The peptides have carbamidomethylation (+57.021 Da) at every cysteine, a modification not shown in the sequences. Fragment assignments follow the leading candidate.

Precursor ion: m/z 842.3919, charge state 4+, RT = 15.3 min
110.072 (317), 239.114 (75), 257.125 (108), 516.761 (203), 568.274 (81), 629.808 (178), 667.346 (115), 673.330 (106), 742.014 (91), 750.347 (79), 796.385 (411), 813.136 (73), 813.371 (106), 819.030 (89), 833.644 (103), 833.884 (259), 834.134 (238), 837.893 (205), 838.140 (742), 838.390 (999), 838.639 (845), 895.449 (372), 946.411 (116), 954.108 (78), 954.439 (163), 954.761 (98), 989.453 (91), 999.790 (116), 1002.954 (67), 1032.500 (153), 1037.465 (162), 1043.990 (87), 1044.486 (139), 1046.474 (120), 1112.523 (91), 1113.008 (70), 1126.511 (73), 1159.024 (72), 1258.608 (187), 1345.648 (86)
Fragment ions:
ion	m/z
y4	568.274
y5	667.346
y6	796.385
y7	895.449
y8++	516.761
y10	1258.608
y10++	629.808
y11	1345.648
y11++	673.330
y18++	1043.990
y19++	1112.523
y19+++	742.014
y25+++	954.108
y26+++	999.790
b2	257.125
b2-H2O	239.114
b9-NH3	989.453
b10-NH3	1126.511
b17-NH3++	946.411
b18-NH3++	1002.954
b19-NH3++	1046.474
b21-H2O++	1159.024
p-H2O++++	837.893
p-NH3++++	838.140
H immonium	110.072
p-NH3++++ isotope	838.390
p-NH3++++ 2nd isotope	838.639
y25+++ isotope	954.439
y18++ isotope	1044.486
What it could be:
1. QQLHGQEQGHHGQEEQGLSPEHVEVYERT (highly likely, 90%)
Mods: none
Calculated mass: 3365.5410 Da
Precursor mass error: -0.7 ppm
Explained intensity: 82%
Bond coverage: 12 of 28
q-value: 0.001
Source protein: Protamine-2 (PRM2, P04554)
Observed mass: 3365.538 Da
Specificity: one end was not made by the enzyme
Residues the ladder does not order: G5-H10, G12-L18, P20-E21, Y26-T29

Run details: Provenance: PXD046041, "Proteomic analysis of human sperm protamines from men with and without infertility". The analysed material came from Homo sapiens. Sample details: material: sperm; extract: acid-extracted protamines, gel bands of protamine 1 and 2. Digestion enzyme: trypsin. Instrument used: Orbitrap Fusion Lumos.